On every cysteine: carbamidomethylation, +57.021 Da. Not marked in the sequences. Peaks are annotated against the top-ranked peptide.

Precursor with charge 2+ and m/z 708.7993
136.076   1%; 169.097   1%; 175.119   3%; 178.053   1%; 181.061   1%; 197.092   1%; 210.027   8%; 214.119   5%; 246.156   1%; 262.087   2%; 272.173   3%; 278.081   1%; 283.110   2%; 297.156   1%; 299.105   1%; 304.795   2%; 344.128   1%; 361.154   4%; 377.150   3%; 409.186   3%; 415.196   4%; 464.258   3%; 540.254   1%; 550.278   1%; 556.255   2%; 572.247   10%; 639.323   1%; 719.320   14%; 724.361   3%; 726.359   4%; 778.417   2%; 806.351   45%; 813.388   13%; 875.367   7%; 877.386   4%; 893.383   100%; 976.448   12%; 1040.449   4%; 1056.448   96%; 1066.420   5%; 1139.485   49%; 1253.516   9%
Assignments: 175.119 [y1], 246.156 [y2], 409.186 [y3], 572.247 [y4], 719.320 [y5], 806.351 [y6], 893.383 [y7], 1056.448 [y8], 214.119 [b2], 361.154 [b3], 875.367 [y7-H2O], 1139.485 [y9-CH4SO], 197.092 [b2-NH3], 297.156 [b3-CH4SO], 344.128 [b3-NH3], 262.087 [int(NM(+15.99))], 136.076 [imm. Y]
Top hit: VNM(+15.99)YSSFYM(+31.99)AR
Match probability: 90%
Other contenders: none
Elemental formula: C61H89N15O20S2
Precursor error: -0.7 ppm
Intensity explained: 79%
Bonds covered: 9 of 10
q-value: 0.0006
Source protein: Betaine lipid synthase (BTA1, Q6DN05)
Residues: 648-658
Taxon: Chlamydomonas reinhardtii

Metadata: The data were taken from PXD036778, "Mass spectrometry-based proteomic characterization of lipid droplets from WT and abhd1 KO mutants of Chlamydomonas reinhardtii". The specimen is from Chlamydomonas reinhardtii. Sample details: material: isolated lipid droplets; treatment: nitrogen starvation; genotype: abhd1-2 knockout. Cleaved with trypsin. What were the spectra measured on? Q Exactive HF.